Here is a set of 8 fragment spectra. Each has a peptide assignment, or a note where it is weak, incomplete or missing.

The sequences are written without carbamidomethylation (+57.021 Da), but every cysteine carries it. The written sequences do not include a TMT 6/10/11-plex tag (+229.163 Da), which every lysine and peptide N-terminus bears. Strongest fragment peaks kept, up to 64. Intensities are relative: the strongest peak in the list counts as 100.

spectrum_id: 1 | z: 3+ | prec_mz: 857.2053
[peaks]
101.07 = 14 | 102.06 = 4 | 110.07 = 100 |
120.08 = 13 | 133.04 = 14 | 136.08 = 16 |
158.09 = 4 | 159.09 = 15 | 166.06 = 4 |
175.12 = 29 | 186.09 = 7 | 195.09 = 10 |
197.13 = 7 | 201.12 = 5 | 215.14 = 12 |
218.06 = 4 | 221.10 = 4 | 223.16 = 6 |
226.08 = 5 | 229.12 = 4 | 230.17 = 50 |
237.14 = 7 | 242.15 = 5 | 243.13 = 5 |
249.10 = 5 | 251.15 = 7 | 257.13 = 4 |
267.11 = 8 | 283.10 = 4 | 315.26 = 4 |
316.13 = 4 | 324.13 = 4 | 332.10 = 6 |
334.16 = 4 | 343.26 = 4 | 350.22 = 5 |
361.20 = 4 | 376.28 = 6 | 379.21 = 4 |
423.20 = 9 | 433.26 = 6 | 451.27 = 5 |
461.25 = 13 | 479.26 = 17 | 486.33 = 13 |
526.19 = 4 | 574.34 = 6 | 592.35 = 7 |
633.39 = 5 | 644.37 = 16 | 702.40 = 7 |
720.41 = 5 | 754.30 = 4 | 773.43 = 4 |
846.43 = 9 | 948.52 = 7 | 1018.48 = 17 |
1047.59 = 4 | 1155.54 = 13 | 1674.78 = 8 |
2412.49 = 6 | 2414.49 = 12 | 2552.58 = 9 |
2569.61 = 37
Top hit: INEILSNALKRGEIIAK
Confidence in the match: toss-up, 60%
Could also be: none of these, toss-up, 40%
Peaks accounted for: immonium E = 102.06; tag ion = 230.17; a1 = 315.26; b1 = 343.26; y1 = 376.28; precursor = 2569.61

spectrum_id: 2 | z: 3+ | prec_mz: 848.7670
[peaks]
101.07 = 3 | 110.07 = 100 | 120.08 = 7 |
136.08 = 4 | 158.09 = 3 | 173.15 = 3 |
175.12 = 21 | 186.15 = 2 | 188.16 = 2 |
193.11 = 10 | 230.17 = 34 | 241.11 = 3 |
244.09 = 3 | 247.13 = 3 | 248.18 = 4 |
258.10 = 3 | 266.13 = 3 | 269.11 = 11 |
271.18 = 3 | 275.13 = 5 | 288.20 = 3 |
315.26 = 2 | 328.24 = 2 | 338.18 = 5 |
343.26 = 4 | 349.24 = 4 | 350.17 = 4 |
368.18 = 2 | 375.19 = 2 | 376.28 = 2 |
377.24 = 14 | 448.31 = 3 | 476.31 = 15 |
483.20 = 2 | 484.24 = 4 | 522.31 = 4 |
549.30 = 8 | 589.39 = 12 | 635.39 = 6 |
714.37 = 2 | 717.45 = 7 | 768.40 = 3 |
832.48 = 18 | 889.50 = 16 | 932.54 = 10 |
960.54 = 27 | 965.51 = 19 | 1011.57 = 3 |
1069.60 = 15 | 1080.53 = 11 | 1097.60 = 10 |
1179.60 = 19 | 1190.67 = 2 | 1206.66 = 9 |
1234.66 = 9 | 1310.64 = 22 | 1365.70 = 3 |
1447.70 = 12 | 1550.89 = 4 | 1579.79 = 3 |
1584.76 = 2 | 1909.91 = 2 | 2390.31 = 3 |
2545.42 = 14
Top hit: FVLQDGAHHMVDSNEISFIR
Confidence in the match: near certain, 99%
Could also be: n/a
Modifications: only the fixed ones
Order not shown by the fragments: S13-E15, S17-F18
Peaks accounted for: immonium Q = 101.07; immonium H = 110.07; immonium F = 120.08; y1-NH3 = 158.09; y1 = 175.12; tag ion = 230.17; int HM-CO = 241.11; int QD = 244.09; int HH-CO = 247.13; int GAH = 266.13; int HM = 269.11; y2-NH3 = 271.18; int HH = 275.13; y2 = 288.20; a1 = 349.24; int HMV = 368.18; b1 = 377.24; a2 = 448.31; b2 = 476.31; int HMVD = 483.20; y4 = 522.31; b8^2+ = 549.30; b3 = 589.39; y5 = 635.39; b4 = 717.45; b5 = 832.48; b6 = 889.50; a7 = 932.54; b7 = 960.54; y8 = 965.51; a8 = 1069.60; y9 = 1080.53; b8 = 1097.60; y10 = 1179.60; a9 = 1206.66; b9 = 1234.66; y11 = 1310.64; b10 = 1365.70; y12 = 1447.70; b12 = 1579.79; y13 = 1584.76; b15 = 1909.91

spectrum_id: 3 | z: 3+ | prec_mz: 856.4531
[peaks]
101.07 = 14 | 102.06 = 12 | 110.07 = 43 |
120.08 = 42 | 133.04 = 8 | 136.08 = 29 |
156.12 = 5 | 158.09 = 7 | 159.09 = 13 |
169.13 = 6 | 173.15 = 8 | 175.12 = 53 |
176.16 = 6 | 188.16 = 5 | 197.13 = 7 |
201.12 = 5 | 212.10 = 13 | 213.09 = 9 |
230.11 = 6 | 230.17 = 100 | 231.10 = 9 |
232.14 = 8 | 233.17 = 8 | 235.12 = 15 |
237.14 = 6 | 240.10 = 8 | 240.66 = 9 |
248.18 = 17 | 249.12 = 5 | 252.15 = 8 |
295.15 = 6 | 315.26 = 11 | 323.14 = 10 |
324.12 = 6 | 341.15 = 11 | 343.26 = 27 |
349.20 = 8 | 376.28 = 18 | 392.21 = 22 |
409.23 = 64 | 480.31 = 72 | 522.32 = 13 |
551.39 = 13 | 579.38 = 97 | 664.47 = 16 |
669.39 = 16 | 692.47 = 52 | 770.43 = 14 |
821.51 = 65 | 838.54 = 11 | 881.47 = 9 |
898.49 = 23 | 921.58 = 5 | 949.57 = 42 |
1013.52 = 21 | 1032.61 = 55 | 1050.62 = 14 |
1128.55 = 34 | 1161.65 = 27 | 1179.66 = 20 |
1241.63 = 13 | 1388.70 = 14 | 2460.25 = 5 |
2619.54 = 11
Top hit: IHVIEQTEFIDDQTFLPHR
Confidence in the match: near certain, 99%
Could also be: n/a
Modifications: only the fixed ones
Order not shown by the fragments: P17-H18
Peaks accounted for: immonium Q = 101.07; immonium E = 102.06; immonium H = 110.07; immonium F = 120.08; y1-NH3 = 158.09; y1 = 175.12; int QT-H2O = 212.10; int TE-H2O = 213.09; int QT = 230.11; tag ion = 230.17; int TE = 231.10; int PH = 235.12; int HV = 237.14; b2^2+ = 240.66; int TF = 249.12; y2-NH3 = 295.15; a1 = 315.26; b1 = 343.26; y3-NH3 = 392.21; y3 = 409.23; b2 = 480.31; y4 = 522.32; a3 = 551.39; b3 = 579.38; a4 = 664.47; y5 = 669.39; b4 = 692.47; y6 = 770.43; b5 = 821.51; y7-NH3 = 881.47; y7 = 898.49; a6 = 921.58; b6 = 949.57; y8 = 1013.52; b7-H2O = 1032.61; b7 = 1050.62; y9 = 1128.55; b8-H2O = 1161.65; b8 = 1179.66; y10 = 1241.63; y11 = 1388.70

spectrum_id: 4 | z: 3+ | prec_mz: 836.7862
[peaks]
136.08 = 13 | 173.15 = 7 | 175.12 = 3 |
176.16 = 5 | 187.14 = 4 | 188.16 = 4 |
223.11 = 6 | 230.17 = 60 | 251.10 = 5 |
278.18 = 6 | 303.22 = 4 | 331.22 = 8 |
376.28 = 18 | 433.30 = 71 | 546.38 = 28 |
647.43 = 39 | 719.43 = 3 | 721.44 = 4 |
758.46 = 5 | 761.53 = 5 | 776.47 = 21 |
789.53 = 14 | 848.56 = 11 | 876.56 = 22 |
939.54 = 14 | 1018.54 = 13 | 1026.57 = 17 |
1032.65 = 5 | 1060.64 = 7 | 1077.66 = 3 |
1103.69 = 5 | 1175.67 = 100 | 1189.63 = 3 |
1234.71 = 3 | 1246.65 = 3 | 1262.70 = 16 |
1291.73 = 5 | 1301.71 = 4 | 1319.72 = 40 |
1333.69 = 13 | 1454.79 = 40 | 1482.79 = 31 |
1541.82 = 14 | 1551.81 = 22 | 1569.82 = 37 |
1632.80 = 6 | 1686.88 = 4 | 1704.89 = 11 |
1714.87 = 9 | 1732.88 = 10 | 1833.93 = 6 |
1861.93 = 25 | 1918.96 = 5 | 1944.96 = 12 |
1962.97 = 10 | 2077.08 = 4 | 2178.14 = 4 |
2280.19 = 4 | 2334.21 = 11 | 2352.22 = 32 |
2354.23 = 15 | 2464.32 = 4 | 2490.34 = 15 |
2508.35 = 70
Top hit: TTKSPSDSGYSYETIGK
Confidence in the match: near certain, 99%
Could also be: n/a
Modifications: only the fixed ones
Order not shown by the fragments: P5-S6
Peaks accounted for: immonium Y = 136.08; int YS-CO = 223.11; tag ion = 230.17; int YS = 251.10; a1 = 303.22; b1 = 331.22; y1 = 376.28; y2 = 433.30; y3 = 546.38; y4 = 647.43; y5-H2O = 758.46; a3 = 761.53; y5 = 776.47; b3 = 789.53; a4 = 848.56; b4 = 876.56; y6 = 939.54; y7 = 1026.57; a6 = 1032.65; b6 = 1060.64; b7 = 1175.67; y8 = 1189.63; a8 = 1234.71; y9 = 1246.65; b8 = 1262.70; a9 = 1291.73; b9-H2O = 1301.71; b9 = 1319.72; y10 = 1333.69; a10 = 1454.79; b10 = 1482.79; a11 = 1541.82; b11-H2O = 1551.81; b11 = 1569.82; y13 = 1632.80; a12 = 1704.89; b12-H2O = 1714.87; b12 = 1732.88; a13 = 1833.93; b13 = 1861.93; b14-H2O = 1944.96; b14 = 1962.97; y15 = 2077.08; y16 = 2178.14; precursor = 2508.35

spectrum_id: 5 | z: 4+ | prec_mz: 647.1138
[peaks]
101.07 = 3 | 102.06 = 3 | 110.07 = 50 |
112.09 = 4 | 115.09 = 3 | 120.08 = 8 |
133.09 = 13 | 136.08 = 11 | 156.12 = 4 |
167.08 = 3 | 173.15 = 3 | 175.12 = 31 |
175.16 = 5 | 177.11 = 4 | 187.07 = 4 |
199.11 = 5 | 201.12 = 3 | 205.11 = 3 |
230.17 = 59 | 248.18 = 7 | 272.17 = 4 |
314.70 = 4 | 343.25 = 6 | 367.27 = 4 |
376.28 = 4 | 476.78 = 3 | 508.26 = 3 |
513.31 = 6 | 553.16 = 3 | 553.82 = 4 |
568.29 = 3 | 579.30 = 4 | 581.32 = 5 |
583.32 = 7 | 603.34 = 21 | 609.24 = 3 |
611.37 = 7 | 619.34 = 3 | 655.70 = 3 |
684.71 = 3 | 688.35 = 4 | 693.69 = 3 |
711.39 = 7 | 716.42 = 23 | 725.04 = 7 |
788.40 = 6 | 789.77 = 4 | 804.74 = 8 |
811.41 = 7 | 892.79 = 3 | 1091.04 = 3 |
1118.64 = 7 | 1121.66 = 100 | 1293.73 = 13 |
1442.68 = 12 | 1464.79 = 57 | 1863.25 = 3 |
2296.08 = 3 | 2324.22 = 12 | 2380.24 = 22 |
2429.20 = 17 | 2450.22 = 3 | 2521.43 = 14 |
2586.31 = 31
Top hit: LERPPETPTVDPTVKYER
Confidence in the match: toss-up, 60%
Could also be: none of these, toss-up, 40%
Peaks accounted for: immonium E = 102.06; immonium R-NH3 = 112.09; immonium Y = 136.08; y1 = 175.12; tag ion = 230.17; b3^2+ = 314.70; b1 = 343.25; b3-NH3 = 611.37; y7 = 1121.66; b11 = 1464.79

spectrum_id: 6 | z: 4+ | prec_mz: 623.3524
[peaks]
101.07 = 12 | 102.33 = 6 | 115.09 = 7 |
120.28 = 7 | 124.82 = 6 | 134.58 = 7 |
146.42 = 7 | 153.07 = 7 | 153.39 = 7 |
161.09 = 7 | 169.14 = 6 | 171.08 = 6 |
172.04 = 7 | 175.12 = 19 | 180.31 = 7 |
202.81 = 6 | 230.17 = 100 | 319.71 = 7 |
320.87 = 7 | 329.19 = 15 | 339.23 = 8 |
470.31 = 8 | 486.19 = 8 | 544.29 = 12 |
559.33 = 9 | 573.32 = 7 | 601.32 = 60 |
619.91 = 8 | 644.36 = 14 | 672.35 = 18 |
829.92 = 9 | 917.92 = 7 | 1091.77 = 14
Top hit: AEGGGATTSTQVM[Oxidation]VIKRPGR
Confidence in the match: very likely, 90%
Could also be: n/a
Modifications: oxidation on M13
Order not shown by the fragments: A1-G4, T7-R17, P18-G19
Peaks accounted for: immonium Q = 101.07; y1 = 175.12; tag ion = 230.17; y3 = 329.19; b4 = 544.29; a5 = 573.32; b5 = 601.32; a6 = 644.36; b6 = 672.35

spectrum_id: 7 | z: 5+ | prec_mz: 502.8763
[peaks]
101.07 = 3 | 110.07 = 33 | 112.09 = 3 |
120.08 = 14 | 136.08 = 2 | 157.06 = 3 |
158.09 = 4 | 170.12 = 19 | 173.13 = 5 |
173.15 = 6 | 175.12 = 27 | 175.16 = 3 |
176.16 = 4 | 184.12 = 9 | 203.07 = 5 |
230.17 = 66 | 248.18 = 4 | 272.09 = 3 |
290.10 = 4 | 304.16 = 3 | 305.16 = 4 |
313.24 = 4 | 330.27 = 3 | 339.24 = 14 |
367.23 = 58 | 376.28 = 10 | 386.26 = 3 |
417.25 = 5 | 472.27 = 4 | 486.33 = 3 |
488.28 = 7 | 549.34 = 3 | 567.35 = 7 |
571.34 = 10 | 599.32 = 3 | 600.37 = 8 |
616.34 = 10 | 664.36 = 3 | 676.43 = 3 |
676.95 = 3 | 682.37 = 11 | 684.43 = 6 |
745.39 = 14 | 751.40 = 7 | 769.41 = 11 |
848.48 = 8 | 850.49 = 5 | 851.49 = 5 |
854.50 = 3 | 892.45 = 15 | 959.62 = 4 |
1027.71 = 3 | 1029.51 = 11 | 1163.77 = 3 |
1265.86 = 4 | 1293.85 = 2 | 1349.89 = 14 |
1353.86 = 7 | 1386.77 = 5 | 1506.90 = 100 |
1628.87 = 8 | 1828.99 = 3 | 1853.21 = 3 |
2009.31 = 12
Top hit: HLSDSINQKHFEQAIER
Confidence in the match: near certain, 99%
Could also be: n/a
Modifications: only the fixed ones
Order not shown by the fragments: L2-S3, N7-Q8
Peaks accounted for: immonium Q = 101.07; immonium H = 110.07; immonium R-NH3 = 112.09; immonium F = 120.08; y1-NH3 = 158.09; y1 = 175.12; b1^2+ = 184.12; int SD = 203.07; tag ion = 230.17; int SDS-H2O = 272.09; int SDS = 290.10; y2 = 304.16; a1 = 339.24; b1 = 367.23; y3 = 417.25; int QK = 486.33; y4 = 488.28; b3-H2O = 549.34; b3 = 567.35; y5-NH3 = 599.32; int NQK = 600.37; y5 = 616.34; b4-H2O = 664.36; b4 = 682.37; y6 = 745.39; b5-H2O = 751.40; b5 = 769.41; y7 = 892.45; y8 = 1029.51; y9 = 1386.77; y11 = 1628.87; y13 = 1828.99

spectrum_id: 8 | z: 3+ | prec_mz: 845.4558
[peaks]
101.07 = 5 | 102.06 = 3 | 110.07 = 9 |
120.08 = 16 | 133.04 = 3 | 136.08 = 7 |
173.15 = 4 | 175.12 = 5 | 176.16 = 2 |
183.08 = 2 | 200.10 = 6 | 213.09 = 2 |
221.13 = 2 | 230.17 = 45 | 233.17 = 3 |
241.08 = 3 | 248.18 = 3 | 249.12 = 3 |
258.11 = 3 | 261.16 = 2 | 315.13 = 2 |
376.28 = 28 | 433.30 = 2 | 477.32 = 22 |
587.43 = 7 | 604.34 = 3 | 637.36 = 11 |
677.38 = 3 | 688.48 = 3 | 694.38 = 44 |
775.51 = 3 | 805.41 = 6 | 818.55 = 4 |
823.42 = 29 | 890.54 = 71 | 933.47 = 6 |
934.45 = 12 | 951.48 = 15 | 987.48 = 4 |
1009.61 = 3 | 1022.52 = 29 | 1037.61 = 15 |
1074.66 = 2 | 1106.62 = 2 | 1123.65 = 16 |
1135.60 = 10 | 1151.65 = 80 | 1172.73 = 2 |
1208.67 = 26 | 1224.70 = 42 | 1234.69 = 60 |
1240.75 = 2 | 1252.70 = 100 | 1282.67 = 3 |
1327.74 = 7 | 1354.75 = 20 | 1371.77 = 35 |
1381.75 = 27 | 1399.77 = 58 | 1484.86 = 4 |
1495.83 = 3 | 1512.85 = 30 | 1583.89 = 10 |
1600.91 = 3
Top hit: KTSDFNTFLAQEGCTK
Confidence in the match: near certain, 99%
Could also be: n/a
Modifications: only the fixed ones
Order not shown by the fragments: none
Peaks accounted for: immonium Q = 101.07; immonium E = 102.06; immonium F = 120.08; immonium C(cam) = 133.04; int AQ = 200.10; int TF-CO = 221.13; tag ion = 230.17; int FL-CO = 233.17; int TF = 249.12; int QE = 258.11; int FL = 261.16; int QEG = 315.13; y1 = 376.28; y2 = 477.32; b1 = 587.43; y3 = 637.36; b2 = 688.48; y4 = 694.38; b3 = 775.51; y5-H2O = 805.41; y5 = 823.42; b4 = 890.54; y6-H2O = 933.47; y6-NH3 = 934.45; y6 = 951.48; a5 = 1009.61; y7 = 1022.52; b5 = 1037.61; a6 = 1123.65; y8 = 1135.60; b6 = 1151.65; a7 = 1224.70; b7-H2O = 1234.69; b7 = 1252.70; y9 = 1282.67; a8 = 1371.77; b8-H2O = 1381.75; b8 = 1399.77; a9 = 1484.86; b9-NH3 = 1495.83; b9 = 1512.85; b10 = 1583.89

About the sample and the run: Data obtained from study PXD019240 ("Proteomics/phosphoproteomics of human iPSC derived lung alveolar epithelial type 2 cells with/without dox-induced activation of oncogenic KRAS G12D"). Sample from Homo sapiens. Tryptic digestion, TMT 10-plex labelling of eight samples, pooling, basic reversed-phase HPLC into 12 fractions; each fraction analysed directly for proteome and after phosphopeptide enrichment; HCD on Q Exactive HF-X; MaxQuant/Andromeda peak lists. Enzymatic digestion was performed using trypsin. Instrument = Q Exactive HF-X. Fragments with a clear isotope pattern were recalculated as singly charged ions.